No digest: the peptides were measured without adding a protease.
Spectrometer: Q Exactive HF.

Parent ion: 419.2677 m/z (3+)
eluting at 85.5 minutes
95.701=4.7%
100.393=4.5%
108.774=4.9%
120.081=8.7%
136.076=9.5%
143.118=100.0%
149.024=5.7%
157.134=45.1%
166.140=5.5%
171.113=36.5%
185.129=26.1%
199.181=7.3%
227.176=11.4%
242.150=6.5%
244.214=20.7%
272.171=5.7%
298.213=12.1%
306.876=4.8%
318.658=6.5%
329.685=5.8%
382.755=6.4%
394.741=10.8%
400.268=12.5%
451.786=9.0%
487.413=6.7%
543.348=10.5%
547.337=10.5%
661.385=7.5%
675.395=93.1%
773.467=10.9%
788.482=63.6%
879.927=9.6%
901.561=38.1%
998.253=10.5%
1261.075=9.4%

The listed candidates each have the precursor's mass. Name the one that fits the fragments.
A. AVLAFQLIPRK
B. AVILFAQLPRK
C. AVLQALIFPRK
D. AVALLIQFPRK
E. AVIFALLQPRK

Answer: D

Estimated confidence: confident, 99%
Interpreted peaks:
- 120.081: immonium F
- 143.118: a2
- 157.134: int AL-CO
- 171.113: b2
- 185.129: int AL
- 199.181: int LL-CO
- 227.176: int LL
- 242.150: b3
- 298.213: int ALL
- 329.685: y5-NH3 2+
- 394.741: y6 2+
- 400.268: y3
- 543.348: y9 2+
- 547.337: y4
- 675.395: y5
- 788.482: y6
- 901.561: y7